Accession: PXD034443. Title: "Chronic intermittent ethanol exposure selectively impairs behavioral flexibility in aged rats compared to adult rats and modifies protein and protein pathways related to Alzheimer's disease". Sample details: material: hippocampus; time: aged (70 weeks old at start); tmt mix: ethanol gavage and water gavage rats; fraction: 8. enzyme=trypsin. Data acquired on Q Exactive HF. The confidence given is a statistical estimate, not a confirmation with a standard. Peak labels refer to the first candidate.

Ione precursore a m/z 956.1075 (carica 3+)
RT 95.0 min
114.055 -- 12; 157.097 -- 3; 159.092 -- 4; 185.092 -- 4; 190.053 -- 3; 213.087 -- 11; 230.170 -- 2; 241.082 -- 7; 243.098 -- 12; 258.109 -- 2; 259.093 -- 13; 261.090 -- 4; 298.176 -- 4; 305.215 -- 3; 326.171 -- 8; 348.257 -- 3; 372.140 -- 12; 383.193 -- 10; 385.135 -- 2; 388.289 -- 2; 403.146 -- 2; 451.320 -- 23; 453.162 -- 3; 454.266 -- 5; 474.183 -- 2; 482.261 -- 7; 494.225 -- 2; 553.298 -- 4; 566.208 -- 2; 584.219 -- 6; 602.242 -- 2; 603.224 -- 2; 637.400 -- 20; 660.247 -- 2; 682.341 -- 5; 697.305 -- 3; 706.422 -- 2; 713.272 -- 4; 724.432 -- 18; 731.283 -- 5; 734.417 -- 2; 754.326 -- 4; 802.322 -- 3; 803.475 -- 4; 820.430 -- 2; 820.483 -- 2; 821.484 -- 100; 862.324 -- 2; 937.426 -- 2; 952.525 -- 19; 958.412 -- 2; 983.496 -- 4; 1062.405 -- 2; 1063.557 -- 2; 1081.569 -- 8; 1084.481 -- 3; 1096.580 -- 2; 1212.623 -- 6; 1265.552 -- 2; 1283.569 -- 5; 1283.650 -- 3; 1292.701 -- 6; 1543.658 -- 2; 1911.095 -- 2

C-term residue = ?
Lysine (K).

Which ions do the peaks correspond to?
{"451.32": "y1+ +K[+304.2071]", "637.40": "y2+ +W", "724.43": "y3+ +S", "821.48": "y4+ +P", "952.53": "y5+ +M", "1081.57": "y6+ +E", "1283.65": "y8+ +AM", "114.06": "b1+ +[+42.0106]-A", "243.10": "b2+ +E", "372.14": "b3+ +E", "584.22": "b5+ +PD", "697.31": "b6+ +L", "754.33": "b7+ +G", "706.42": "y3-H2O+", "803.48": "y4-H2O+", "1063.56": "y6-H2O+", "566.21": "b5-H2O+", "157.10": "internal GV", "185.09": "internal PS", "213.09": "internal PD", "241.08": "internal EE-H2O", "258.11": "internal EQ", "259.09": "internal EE", "261.09": "internal ME", "326.17": "internal PDL", "383.19": "internal PDLG", "403.15": "internal EGSE", "474.18": "internal SEEQ", "482.26": "internal PDLGV", "553.30": "internal PDLGVA", "159.09": "immonium W", "305.22": "intact tag"}

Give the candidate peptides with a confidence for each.
#1 [+42.0106]-AEEPDLGVAEGSEEQAMEMPSWK[+304.2071] (very high, 99%)

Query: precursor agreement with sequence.
Calc. m/z 956.1076, error -0.1 ppm.

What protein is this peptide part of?
Heme-binding protein 2 (Hebp2, A6JPA3), residues 2 to 24 (not unique: other genes encoding it, 1).

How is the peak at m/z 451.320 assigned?
The signal at m/z 451.320 is annotated y1+: the last residue (K), charge 1+.